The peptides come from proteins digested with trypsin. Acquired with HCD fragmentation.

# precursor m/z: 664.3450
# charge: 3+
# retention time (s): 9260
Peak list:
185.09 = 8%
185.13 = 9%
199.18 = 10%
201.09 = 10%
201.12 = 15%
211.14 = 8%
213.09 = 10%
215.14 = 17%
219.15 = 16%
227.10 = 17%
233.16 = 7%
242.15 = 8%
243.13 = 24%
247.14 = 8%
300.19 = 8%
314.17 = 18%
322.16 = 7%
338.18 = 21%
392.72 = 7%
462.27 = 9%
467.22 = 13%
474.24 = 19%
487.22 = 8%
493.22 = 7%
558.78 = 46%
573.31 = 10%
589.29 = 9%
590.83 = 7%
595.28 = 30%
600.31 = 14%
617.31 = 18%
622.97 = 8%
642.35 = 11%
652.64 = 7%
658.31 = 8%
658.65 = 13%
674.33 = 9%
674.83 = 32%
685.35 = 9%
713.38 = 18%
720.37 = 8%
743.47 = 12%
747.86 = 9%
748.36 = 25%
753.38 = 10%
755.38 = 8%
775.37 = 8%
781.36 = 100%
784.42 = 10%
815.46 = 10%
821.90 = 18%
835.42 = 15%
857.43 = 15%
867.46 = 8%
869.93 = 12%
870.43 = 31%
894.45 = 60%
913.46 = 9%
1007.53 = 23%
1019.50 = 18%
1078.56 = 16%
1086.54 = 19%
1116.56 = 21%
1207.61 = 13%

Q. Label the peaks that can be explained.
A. 338.18 y2, 467.22 y3, 595.28 y4, 781.36 y5, 894.45 y6, 1007.53 y7, 1078.56 y8, 1207.61 y9, 243.13 b2, 314.17 b3, 642.35 b7, 713.38 b8, 784.42 b9, 913.46 b10, 215.14 a2

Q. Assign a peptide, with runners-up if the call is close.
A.
- IEAVTGAAAEALLWQEYR (confidence 99%)
Probably mixed in: GALSMLFLSSDGK/2 at m/z 663.34, with 242.15 b3, 493.22 y5, 720.37 b7, 753.38 y7